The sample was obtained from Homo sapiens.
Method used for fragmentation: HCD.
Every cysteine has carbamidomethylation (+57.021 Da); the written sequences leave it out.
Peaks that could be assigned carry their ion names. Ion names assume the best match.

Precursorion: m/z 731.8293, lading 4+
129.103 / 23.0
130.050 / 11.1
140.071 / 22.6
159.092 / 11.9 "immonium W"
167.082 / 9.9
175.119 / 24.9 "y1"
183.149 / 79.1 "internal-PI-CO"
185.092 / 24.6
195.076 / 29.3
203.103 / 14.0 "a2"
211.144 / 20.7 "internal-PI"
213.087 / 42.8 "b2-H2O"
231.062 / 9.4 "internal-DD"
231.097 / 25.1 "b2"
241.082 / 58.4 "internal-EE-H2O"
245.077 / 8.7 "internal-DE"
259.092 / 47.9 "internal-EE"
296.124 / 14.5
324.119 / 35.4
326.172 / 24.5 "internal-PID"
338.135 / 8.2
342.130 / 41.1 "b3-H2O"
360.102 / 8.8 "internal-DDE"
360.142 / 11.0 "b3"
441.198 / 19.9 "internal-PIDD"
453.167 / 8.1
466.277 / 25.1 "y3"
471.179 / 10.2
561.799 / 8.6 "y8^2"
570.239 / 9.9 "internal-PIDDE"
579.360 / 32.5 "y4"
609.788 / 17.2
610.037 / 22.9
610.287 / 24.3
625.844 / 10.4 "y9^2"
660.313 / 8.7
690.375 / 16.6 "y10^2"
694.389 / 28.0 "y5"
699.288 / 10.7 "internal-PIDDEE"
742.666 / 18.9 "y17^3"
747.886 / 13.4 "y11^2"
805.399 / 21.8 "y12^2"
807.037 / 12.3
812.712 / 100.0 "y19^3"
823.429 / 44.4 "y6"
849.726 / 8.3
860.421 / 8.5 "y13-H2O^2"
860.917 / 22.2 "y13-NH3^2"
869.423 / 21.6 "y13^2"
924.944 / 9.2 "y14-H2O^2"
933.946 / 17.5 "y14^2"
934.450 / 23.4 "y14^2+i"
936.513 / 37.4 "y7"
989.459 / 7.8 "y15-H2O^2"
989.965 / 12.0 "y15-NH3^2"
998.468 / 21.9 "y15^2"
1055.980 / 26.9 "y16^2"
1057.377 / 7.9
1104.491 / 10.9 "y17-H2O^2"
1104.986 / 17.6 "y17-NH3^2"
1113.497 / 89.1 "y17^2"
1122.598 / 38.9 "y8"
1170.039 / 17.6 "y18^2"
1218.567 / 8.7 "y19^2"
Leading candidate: ETEEPIDDEEQDDEKWLEDIYKR
Confidence in the match: 0.99
PTMs: none
Monoisotopic mass: 2923.2883 Da
Precursor mass error: -0.1 ppm
Matched intensity: 80%
Species: Homo sapiens
Precursor neutral mass: 2923.288 Da